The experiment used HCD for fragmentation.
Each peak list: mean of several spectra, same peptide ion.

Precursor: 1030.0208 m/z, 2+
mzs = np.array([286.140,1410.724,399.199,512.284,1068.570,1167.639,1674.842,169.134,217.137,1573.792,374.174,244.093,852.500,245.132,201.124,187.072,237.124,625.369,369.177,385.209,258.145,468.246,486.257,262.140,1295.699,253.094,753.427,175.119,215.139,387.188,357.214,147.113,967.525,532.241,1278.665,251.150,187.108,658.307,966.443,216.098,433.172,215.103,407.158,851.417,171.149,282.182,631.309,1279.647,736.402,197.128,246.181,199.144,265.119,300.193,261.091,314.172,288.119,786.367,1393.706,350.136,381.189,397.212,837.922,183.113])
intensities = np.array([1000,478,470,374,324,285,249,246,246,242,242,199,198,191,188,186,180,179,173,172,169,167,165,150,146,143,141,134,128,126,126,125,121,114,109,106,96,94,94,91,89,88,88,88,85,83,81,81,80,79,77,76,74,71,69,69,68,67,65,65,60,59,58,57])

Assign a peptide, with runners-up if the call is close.
ADVVTYN(deam)QVTDVQILHDK
Confidence: high, 99%

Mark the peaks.
y1 = 147.11; VV-CO internal = 171.15; VT-H2O internal = 183.11; b2 = 187.07; DV-CO internal = 187.11; VV internal = 199.14; VT internal = 201.12; DV internal = 215.10; N(deam)Q-CO internal = 216.10; TY-CO internal = 237.12; N(deam)Q internal = 244.09; LH internal = 251.15; HD internal = 253.09; a3 = 258.15; y2 = 262.14; TY internal = 265.12; VVT-H2O internal = 282.18; b3 = 286.14; VVT internal = 300.19; DVV internal = 314.17; a4 = 357.21; y3-H2O = 381.19; b4 = 385.21; y3 = 399.20; YN(deam)Q internal = 407.16; b5-H2O = 468.25; b5 = 486.26; y4 = 512.28; y5 = 625.37; b6-H2O = 631.31; y6-NH3 = 736.40; y6 = 753.43; y14^2 = 837.92; y7 = 852.50; y8 = 967.53; y9 = 1068.57; y10 = 1167.64; y11-NH3 = 1278.67; y11 = 1295.70; y12-NH3 = 1393.71; y12 = 1410.72; y13 = 1573.79; y14 = 1674.84

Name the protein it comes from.
Thiosulfate-binding protein (cysP, P16700), residues 82 to 99.

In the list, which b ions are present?
b2, b3, b4 and b5.